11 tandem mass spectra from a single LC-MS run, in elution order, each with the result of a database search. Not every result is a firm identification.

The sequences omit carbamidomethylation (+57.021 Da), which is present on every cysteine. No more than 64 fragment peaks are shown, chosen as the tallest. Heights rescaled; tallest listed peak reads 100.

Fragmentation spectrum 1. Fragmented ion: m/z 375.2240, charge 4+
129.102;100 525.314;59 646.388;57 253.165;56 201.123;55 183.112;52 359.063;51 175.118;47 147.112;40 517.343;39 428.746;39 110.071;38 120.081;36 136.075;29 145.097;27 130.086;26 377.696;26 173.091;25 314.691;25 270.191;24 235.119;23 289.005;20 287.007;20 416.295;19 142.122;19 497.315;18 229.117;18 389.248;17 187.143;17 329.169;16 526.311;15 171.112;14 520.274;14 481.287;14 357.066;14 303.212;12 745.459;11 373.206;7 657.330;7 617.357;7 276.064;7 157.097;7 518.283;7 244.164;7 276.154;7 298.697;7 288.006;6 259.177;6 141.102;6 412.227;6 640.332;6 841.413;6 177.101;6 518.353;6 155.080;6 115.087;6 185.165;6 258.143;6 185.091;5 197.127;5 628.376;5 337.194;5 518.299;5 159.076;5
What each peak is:
147.112 → y1 +K
303.212 → y2 +R
416.295 → y3 +L
517.343 → y4 +T
259.177 → y4 2+
646.388 → y5 +E
745.459 → y6 +V
270.191 → b2 +IR
525.314 → b5 +PTG
129.102 → y1-H2O
130.086 → y1-NH3
628.376 → y5-H2O
314.691 → y5-H2O 2+
428.746 → y7-H2O 2+
253.165 → b2-NH3
175.118 → b3-H2O 2+
497.315 → a5
258.143 → int(TGV)
412.227 → int(RPTG)
Proposed peptide: IRPTGVEVETLRK [99%]
PTMs: none
Precursor mass error: -0.4 ppm
Bonds covered: 8 of 12
Order taken from the database: I1-R2, P3-G5, V6-E7
Further peaks fit a co-eluting peptide: LTASPHFPEK, charge 3, m/z 376.20; its peaks: y2 276.154, b4 373.206, y4 520.274, y5 657.330, y7 841.413

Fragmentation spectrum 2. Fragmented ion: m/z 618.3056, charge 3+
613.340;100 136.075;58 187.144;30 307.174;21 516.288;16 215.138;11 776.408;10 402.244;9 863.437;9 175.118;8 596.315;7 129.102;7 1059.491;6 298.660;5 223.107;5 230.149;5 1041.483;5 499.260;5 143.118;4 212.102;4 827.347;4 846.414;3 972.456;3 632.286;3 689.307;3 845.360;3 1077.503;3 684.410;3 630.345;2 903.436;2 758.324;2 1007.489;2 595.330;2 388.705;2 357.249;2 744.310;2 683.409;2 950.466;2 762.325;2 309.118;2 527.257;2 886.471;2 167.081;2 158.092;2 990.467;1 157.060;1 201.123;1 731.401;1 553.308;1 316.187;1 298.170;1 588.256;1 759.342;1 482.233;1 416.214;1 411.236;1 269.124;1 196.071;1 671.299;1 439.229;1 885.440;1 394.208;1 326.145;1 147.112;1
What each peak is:
175.118 → y1 +R
402.244 → y4 +GGL
516.288 → y5 +N
613.340 → y6 +P
307.174 → y6 2+
776.408 → y7 +Y
388.705 → y7 2+
863.437 → y8 +S
950.466 → y9 +S
1007.489 → y10 +G
215.138 → b2 +TL
316.187 → b3 +T
630.345 → b6 +KGE
846.414 → b8 +TD
903.436 → b9 +G
990.467 → b10 +S
1077.503 → b11 +S
158.092 → y1-NH3
499.260 → y5-NH3
596.315 → y6-NH3
298.660 → y6-NH3 2+
972.456 → b10-H2O
1059.491 → b11-H2O
187.144 → a2
212.102 → int(PN)
230.149 → int(TK)
269.124 → int(PNG)
326.145 → int(PNGG)
416.214 → int(TKGE)
439.229 → int(PNGGL)
136.075 → imm Y
Proposed peptide: TLTKGETDGSSYPNGGLR [99%]
PTMs: none
Precursor mass error: -0.7 ppm
Bonds covered: 11 of 17
Order taken from the database: T1-L2, K4-E6, T7-D8, G15-L17

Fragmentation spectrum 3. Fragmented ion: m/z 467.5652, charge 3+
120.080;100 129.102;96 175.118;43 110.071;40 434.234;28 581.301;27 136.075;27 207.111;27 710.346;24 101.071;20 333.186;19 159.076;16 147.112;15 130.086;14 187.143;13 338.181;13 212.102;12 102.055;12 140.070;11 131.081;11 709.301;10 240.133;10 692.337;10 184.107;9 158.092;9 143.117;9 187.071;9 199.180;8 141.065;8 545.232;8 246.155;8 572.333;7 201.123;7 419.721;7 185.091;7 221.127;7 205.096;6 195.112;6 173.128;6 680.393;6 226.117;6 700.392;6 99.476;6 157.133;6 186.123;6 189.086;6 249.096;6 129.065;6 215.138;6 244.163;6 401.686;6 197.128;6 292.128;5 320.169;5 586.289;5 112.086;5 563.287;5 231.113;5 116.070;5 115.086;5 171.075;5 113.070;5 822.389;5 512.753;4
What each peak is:
175.118 → y1 +R
246.155 → y2 +A
333.186 → y3 +S
434.234 → y4 +T
581.301 → y5 +F
710.346 → y6 +E
419.721 → y7 2+ +K
512.753 → y9 2+ +GE
586.289 → y10 2+ +F
158.092 → y1-NH3
563.287 → y5-H2O
692.337 → y6-H2O
212.102 → b2-H2O
545.232 → b5-H2O
401.686 → b7-H2O 2+
101.071 → a1
102.055 → imm E
112.086 → imm R-NH3
120.080 → imm F
Proposed peptide: QTFGEKEFTSAR [99%]
PTMs: none
Precursor mass error: +0.4 ppm
Bonds covered: 9 of 11
Order taken from the database: Q1-T2, G4-E5

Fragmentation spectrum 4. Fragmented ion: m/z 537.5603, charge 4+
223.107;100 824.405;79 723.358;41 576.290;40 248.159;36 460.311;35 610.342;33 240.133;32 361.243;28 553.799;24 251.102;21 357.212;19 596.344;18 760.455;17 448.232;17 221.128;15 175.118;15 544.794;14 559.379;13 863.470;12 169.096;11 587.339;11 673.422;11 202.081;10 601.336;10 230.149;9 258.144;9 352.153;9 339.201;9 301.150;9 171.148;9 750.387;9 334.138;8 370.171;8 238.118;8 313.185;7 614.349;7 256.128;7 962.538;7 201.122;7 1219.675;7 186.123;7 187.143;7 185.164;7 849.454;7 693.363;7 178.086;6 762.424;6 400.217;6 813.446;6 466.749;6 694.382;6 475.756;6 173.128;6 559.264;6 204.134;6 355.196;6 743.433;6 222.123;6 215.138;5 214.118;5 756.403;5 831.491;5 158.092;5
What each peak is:
248.159 → y2 +TK
361.243 → y3 +I
460.311 → y4 +V
559.379 → y5 +V
673.422 → y6 +N
760.455 → y7 +S
831.491 → y8 +A
258.144 → b2 +EK
357.212 → b3 +V
813.446 → b8
475.756 → b9 2+ +H
553.799 → b11 2+ +VG
1219.675 → b12 +I
610.342 → b12 2+
694.382 → b14 2+ +PA
743.433 → y7-NH3
240.133 → b2-H2O
339.201 → b3-H2O
466.749 → b9-H2O 2+
544.794 → b11-H2O 2+
601.336 → b12-H2O 2+
230.149 → a2
238.118 → int(PAS-H2O)
256.128 → int(PAS)
301.150 → int(SNV)
313.185 → int(NVV)
370.171 → int(PASN)
400.217 → int(SNVV)
Proposed peptide: EKVTGAQVHVGIPASNVVITK [99%]
PTMs: none
Precursor mass error: +0.5 ppm
Bonds covered: 13 of 20
Order taken from the database: E1-K2, T4-V8, V10-G11, T20-K21
Further peaks fit a co-eluting peptide: SYTFQCLR, charge 2, m/z 537.76; its peaks: y1 175.118, b2 251.102, y3 448.232, y4 576.290, y5 723.358, y6 824.405

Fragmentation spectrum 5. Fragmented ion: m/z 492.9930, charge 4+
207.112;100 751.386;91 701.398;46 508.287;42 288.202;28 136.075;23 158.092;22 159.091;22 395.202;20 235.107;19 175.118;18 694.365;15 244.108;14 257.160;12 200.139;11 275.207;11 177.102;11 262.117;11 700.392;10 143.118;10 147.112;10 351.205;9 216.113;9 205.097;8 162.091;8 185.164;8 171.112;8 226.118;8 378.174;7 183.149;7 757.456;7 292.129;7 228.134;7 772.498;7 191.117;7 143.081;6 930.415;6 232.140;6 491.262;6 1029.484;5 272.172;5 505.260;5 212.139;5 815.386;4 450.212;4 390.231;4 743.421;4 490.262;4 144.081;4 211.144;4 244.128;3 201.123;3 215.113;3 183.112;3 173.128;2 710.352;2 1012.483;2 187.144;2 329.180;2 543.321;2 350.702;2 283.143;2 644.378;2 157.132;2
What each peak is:
147.112 → y1 +K
275.207 → y2 +K
390.231 → y3 +D
505.260 → y4 +D
815.386 → y6 +FY
930.415 → y7 +D
1029.484 → y8 +V
143.081 → b2 +AA
244.128 → y4-H2O 2+
136.075 → imm Y
Proposed peptide: AAFGGFFNKVDFYDDKK [90%]
PTMs: none
Precursor mass error: +0.6 ppm
Bonds covered: 8 of 16
Order taken from the database: F3-K9, F12-Y13

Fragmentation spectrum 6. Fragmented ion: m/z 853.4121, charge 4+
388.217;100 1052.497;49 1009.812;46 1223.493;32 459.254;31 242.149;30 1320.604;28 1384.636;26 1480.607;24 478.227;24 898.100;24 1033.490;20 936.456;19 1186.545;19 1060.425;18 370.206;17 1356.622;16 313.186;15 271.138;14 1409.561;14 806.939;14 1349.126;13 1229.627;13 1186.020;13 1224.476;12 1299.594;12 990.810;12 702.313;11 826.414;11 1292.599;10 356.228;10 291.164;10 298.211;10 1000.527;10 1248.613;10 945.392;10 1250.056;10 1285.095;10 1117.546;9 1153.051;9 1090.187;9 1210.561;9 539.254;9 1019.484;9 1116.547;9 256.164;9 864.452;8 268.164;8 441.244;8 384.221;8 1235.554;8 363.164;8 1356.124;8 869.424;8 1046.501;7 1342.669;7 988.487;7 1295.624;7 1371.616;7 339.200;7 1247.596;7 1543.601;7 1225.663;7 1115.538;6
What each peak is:
291.164 → y3 +SGK
388.217 → y4 +P
459.254 → y5 +A
806.939 → y15 2+
864.452 → y16 2+ +D
898.100 → y24 3+
936.456 → y25 3+ +D
990.810 → y26 3+ +Y
1009.812 → y27 3+ +G
1033.490 → y28 3+ +A
1052.497 → y29 3+ +G
1090.187 → y30 3+ +L
256.164 → b3 +AAL
313.186 → b4 +G
384.221 → b5 +A
441.244 → b6 +G
370.206 → y4-H2O
1229.627 → y22-H2O 2+
356.228 → a5
242.149 → int(ALG)
268.164 → int(VAP)
363.164 → int(AQY)
Proposed peptide: AALGAGYDSEAQYDRDDSVREEIIEVVAPSGK [90%]
PTMs: none
Precursor mass error: -2.4 ppm
Bonds covered: 12 of 31
Order taken from the database: S9-D16, S18-V27, S30-K32

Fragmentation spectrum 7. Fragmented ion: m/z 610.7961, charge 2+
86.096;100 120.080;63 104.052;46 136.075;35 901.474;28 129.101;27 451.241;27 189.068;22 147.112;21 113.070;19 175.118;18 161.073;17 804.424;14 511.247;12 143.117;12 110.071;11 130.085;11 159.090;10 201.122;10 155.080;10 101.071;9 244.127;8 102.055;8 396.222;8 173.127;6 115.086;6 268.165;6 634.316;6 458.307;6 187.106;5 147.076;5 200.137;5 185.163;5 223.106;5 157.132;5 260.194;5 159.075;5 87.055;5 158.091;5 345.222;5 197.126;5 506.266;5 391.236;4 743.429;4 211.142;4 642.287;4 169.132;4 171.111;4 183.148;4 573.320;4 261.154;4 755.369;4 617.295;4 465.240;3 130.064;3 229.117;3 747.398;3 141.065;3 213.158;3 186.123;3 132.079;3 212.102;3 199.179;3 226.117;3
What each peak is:
147.112 → y1 +K
260.194 → y2 +L
391.236 → y3 +M
506.266 → y4 +D
634.316 → y5 +Q
747.398 → y6 +I
804.424 → y7 +G
901.474 → y8 +P
451.241 → y8 2+
189.068 → b2 +GM
129.101 → y1-H2O
130.085 → y1-NH3
617.295 → y5-NH3
161.073 → a2
143.117 → int(GI-CO)
155.080 → int(PG)
171.111 → int(GI)
268.165 → int(PGI)
396.222 → int(PGIQ)
511.247 → int(PGIQD)
642.287 → int(PGIQDM)
86.096 → imm L/I
101.071 → imm Q
104.052 → imm M
Proposed peptide: GMMPGIQDMLK [99%]
PTMs: none
Precursor mass error: +1.1 ppm
Bonds covered: 9 of 10
Order taken from the database: G1-M2

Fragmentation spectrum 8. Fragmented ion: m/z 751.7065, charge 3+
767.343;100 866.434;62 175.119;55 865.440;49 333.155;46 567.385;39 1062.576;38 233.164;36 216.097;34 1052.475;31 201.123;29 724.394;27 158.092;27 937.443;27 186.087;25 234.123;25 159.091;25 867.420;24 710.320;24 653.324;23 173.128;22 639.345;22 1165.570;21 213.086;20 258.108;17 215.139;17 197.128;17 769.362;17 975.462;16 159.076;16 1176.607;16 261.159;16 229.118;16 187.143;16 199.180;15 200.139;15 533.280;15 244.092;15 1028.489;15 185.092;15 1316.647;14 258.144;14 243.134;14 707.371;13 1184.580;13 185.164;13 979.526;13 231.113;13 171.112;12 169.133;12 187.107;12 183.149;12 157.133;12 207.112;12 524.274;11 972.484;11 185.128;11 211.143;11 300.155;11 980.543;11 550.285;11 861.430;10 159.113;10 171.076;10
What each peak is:
175.119 → y1 +R
710.320 → y6
767.343 → y7 +G
937.443 → y9 +AV
1052.475 → y10 +D
186.087 → b2 +NA
333.155 → b3 +F
1316.647 → b13
158.092 → a2
244.092 → int(GGE)
300.155 → int(LDA)
Proposed peptide: NAFVGGETAQILDAVGGNNSYR [90%]
PTMs: none
Precursor mass error: +6.9 ppm
Bonds covered: 7 of 21
Order taken from the database: N1-A2, V4-L12, A14-V15, G17-Y21

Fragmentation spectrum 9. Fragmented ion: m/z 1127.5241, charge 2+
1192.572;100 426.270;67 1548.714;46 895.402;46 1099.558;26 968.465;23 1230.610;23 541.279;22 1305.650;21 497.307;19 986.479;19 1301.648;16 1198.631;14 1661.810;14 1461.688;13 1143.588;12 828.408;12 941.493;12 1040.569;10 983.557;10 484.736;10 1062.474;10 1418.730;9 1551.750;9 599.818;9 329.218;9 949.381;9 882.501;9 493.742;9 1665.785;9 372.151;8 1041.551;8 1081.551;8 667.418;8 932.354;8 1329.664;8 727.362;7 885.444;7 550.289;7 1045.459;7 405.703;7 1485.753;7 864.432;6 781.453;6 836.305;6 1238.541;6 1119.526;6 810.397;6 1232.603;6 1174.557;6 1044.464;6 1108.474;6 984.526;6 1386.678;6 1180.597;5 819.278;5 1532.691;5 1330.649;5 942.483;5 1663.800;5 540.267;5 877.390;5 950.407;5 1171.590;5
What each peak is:
540.267 → y4
895.402 → y7 +PEE
1192.572 → y10 +PSI
1305.650 → y11 +L
1418.730 → y12 +L
1661.810 → y14 +NE
836.305 → b8
949.381 → b9 +L
1062.474 → b10 +L
877.390 → y7-H2O
1174.557 → y10-H2O
819.278 → b8-NH3
932.354 → b9-NH3
1044.464 → b10-H2O
1045.459 → b10-NH3
Proposed peptide: GDFDSANELLPSIPEEEYTK [90%]
PTMs: none
Precursor mass error: +0.5 ppm
Bonds covered: 6 of 19
Order taken from the database: G1-A6, N7-E8, P11-I13, P14-E16, E17-K20

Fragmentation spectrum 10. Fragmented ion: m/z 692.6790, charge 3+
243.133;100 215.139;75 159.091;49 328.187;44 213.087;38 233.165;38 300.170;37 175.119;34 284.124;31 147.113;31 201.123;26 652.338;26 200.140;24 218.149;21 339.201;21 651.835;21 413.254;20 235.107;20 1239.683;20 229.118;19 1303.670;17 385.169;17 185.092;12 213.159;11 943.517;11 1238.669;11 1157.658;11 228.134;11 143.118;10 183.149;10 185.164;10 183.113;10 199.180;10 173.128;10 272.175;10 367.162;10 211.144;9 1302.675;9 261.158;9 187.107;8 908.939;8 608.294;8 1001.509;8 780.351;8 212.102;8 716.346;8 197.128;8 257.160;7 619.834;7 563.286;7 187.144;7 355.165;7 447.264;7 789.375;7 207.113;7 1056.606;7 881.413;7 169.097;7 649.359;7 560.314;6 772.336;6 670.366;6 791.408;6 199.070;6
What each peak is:
147.113 → y1 +K
218.149 → y2 +A
780.351 → y6
1302.675 → y11
651.835 → y11 2+
243.133 → b2 +IE
200.140 → y2-H2O
201.123 → y2-NH3
1238.669 → y11-CH4SO
619.834 → y11-CH4SO 2+
908.939 → y16-NH3 2+
215.139 → a2
284.124 → int(PDA)
339.201 → int(PLQ)
385.169 → int(PDAT)
652.338 → y11 2+ M+1
Proposed peptide: IEFPDATPLQIAHM[Oxidation]FMAK [55%]; alternatively IEFPDATPLQIAHMFM[Oxidation]AK [30%]
The doubt is over which residue is modified.

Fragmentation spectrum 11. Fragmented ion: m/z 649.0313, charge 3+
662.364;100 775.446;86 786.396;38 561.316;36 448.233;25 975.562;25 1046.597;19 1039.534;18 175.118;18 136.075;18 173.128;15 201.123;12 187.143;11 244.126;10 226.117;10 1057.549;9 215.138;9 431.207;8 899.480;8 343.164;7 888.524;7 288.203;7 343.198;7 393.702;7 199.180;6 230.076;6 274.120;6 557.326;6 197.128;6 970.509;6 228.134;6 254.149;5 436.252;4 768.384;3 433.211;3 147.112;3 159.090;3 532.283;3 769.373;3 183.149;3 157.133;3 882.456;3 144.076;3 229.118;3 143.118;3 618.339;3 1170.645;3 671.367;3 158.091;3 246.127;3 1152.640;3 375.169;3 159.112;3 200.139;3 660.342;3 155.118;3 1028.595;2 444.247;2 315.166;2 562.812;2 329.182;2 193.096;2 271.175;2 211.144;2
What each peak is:
175.118 → y1 +R
288.203 → y2 +L
448.233 → y3 +C
561.316 → y4 +L
662.364 → y5 +T
775.446 → y6 +I
888.524 → y7 +I
975.562 → y8 +S
1046.597 → y9 +A
244.126 → b2 +DK
343.198 → b3 +V
444.247 → b4 +T
557.326 → b5 +I
671.367 → b6 +N
786.396 → b7 +D
393.702 → b7 2+
899.480 → b8 +I
970.509 → b9 +A
1057.549 → b10 +S
158.091 → y1-NH3
271.175 → y2-NH3
431.207 → y3-NH3
436.252 → y7-NH3 2+
1028.595 → y9-H2O
226.117 → b2-H2O
768.384 → b7-H2O
769.373 → b7-NH3
882.456 → b8-NH3
1039.534 → b10-H2O
173.128 → int(VT-CO)
187.143 → int(TI-CO)
197.128 → int(TI-H2O)
200.139 → int(IN-CO)
201.123 → int(VT)
215.138 → int(TI)
228.134 → int(IN)
229.118 → int(DI)
230.076 → int(ND)
246.127 → int(LC-CO)
274.120 → int(LC)
329.182 → int(TIN)
375.169 → int(TLC)
Proposed peptide: DKVTINDIASIITLCLR [99%]
PTMs: only the fixed ones
Precursor mass error: +0.3 ppm
Bonds covered: 15 of 16
Order taken from the database: D1-K2

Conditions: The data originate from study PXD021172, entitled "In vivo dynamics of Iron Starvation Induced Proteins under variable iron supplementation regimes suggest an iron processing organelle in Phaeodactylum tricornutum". The biological source of the sample is Phaeodactylum tricornutum. Sample details: material: cells. Digestion of the proteins employed trypsin. Instrument of acquisition: Q Exactive Plus.